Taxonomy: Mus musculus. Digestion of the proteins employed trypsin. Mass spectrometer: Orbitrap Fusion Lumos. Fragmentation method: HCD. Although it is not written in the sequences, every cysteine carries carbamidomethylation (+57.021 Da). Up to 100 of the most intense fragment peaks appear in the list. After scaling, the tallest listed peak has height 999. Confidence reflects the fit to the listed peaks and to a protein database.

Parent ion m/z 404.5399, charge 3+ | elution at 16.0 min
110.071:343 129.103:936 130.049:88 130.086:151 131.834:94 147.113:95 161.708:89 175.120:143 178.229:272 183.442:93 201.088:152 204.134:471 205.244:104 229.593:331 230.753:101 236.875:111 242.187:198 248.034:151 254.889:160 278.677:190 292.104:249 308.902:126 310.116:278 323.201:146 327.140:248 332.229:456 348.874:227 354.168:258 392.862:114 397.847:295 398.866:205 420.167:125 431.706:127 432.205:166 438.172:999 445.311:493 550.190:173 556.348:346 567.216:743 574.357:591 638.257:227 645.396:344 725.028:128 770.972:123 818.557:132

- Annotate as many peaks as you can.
  b4+ at 438.17, y1-H2O+ at 129.10, b5+ at 567.22, y5+ at 574.36, y4+ at 445.31, y2+ at 204.13, y3+ at 332.23, y5-H2O+ at 556.35, y6+ at 645.40, Imm-H at 110.07, b3+ at 310.12, b3-H2O+ at 292.10, b6+ at 638.26, precursor-NH3+++ at 398.87, int(LK) at 242.19, y5-H2O++ at 278.68, b5-NH3+ at 550.19, int(EA) at 201.09, y1-NH3+ at 130.09, y6++ at 323.20, b4-H2O+ at 420.17, y1+ at 147.11

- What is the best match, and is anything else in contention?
  1) HGDQEAELKGK (0.99)

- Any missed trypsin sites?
  missed=1; after K9.

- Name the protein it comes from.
  E3 ubiquitin-protein ligase RNF213 (Rnf213, E9Q555), residues 280 to 290.